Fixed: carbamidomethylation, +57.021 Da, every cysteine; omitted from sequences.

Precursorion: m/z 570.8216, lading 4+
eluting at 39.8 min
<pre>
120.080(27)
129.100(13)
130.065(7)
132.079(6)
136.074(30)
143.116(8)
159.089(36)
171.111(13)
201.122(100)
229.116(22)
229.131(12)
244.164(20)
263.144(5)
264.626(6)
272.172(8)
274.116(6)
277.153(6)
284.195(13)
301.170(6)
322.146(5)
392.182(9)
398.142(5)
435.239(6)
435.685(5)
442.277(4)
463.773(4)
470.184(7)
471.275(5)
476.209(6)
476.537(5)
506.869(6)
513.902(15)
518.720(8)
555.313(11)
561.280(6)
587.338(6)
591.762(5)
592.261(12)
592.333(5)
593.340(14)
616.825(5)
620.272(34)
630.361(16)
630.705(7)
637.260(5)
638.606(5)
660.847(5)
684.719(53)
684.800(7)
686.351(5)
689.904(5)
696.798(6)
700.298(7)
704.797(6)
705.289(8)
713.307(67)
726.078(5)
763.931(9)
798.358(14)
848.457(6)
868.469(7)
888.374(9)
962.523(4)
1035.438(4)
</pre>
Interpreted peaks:
y(2) +PK: 244.164
y(8): 868.469
y(13)++: 689.904
y(17)+++: 630.361
y(18)+++ +Y: 684.719
b(2) +DL: 229.116
b(3) +Y: 392.182
b(15)++: 848.457
b(17)++ +EV: 962.523
y(1)-H2O: 129.100
a(2): 201.122
immonium F: 120.080
immonium Y: 136.074
Possible sequences:
1. DLYLIHFPVSVKPGEEVIPK, tentative, 50%
2. anything else, tentative, 50%

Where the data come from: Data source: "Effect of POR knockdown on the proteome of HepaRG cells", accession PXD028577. The sample derives from Homo sapiens. Cleaved with trypsin. Spectra were acquired on 6550 iFunnel Q-TOF LC/MS.